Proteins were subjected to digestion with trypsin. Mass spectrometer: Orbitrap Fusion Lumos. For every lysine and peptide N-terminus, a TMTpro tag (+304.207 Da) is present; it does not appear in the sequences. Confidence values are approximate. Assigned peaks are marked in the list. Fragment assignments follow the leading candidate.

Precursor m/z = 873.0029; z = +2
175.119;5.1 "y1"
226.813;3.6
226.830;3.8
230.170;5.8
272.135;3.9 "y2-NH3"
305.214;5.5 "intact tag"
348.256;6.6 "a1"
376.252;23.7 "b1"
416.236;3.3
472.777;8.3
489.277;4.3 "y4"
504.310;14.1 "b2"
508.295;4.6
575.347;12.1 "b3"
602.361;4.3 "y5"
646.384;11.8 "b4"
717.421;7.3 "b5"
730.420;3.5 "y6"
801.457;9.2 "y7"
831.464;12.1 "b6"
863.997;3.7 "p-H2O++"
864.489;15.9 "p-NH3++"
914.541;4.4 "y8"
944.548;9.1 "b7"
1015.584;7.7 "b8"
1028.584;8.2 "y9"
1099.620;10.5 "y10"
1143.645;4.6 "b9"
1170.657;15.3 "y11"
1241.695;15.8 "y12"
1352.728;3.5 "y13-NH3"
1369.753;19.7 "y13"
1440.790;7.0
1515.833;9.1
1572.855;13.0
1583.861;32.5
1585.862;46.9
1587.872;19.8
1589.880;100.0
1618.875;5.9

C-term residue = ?
Arginine, symbol R.

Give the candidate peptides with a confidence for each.
AQAAANIAQLTVNR (0.99)

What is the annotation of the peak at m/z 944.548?
m/z 944.548, ion b7, the first 7 residues (AQAAANI), charge 1+.

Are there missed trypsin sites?
Count: 0.